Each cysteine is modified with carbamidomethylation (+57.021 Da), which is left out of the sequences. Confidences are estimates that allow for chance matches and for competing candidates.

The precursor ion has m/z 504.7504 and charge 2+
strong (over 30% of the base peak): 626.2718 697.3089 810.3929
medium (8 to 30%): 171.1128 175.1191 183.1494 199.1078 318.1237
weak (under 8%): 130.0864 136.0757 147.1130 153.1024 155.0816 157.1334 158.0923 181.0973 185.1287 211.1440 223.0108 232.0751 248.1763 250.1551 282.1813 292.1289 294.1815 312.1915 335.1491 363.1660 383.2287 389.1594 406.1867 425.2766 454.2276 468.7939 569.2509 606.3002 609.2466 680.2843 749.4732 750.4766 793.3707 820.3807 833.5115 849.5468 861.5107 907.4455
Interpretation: TPIAGYACR 99%
Modified residues: only the fixed ones
Monoisotopic mass: 1007.4859 Da
Intensity explained: 87%
Bond coverage: 8 of 8
Peak assignments: y6+ = 697.3089; y7+ = 810.3929; y5+ = 626.2718; int PI-CO = 183.1494; a2+ = 171.1128; b2+ = 199.1078; y1+ = 175.1191; y2-NH3+ = 318.1237; int PI = 211.1440; b3+ = 312.1915; y4+ = 569.2509; y3+ = 406.1867; y3-NH3+ = 389.1594; Imm-Y = 136.0757; y8+ = 907.4455; b3-H2O+ = 294.1815; int PIA = 282.1813; y6-NH3+ = 680.2843; y8++ = 454.2276; y1-NH3+ = 158.0923; int AGY = 292.1289; y5-NH3+ = 609.2466; int IA = 185.1287; int AGYA = 363.1660; int AC = 232.0751; b4+ = 383.2287; y2+ = 335.1491; b2-H2O+ = 181.0973; int IA-CO = 157.1334; y7-NH3+ = 793.3707

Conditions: Material from Cajanus cajan was analysed. Proteins were digested with trypsin. The instrument used was Q Exactive HF.